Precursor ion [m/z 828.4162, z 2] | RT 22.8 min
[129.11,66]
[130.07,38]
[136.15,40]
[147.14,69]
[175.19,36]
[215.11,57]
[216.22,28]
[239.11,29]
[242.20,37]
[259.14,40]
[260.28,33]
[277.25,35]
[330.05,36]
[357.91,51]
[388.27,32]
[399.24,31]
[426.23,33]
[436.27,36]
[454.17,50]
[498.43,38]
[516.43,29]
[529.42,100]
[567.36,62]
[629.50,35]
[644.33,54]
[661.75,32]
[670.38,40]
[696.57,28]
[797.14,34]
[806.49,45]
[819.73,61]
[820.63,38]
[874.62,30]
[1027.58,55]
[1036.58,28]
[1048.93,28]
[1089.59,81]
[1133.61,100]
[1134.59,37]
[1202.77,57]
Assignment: NTTHIEESDLQQLK 0.99
Mods: none
Protein: Tyrosine--tRNA ligase (tyrS, P57221)
Order not fixed by the main ion series: N1-T3, E7-D9, Q12-L13
Ion assignments: y1-H2O 129.11; y1 147.14; y2-H2O 242.20; y3 388.27; b4-H2O 436.27; b4 454.17; y4-H2O 498.43; y4 516.43; b5 567.36; y5 629.50; y11 2+ 670.38; b6 696.57; precursor-H2O 2+ 819.73; b9 1027.58; y9 1089.59; y10 1202.77

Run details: The sample was sourced from Buchnera aphidicola str. APS (Acyrthosiphon pisum). Conditions of this sample: strain: APS (symbiont of Acyrthosiphon pisum); material: Buchnera cells isolated from pea aphids; host: Acyrthosiphon pisum line LSR1, 4th instar. The sample was digested using trypsin. The instrument was Orbitrap Fusion. MS2 resolution: low (0.5 m/z tolerance).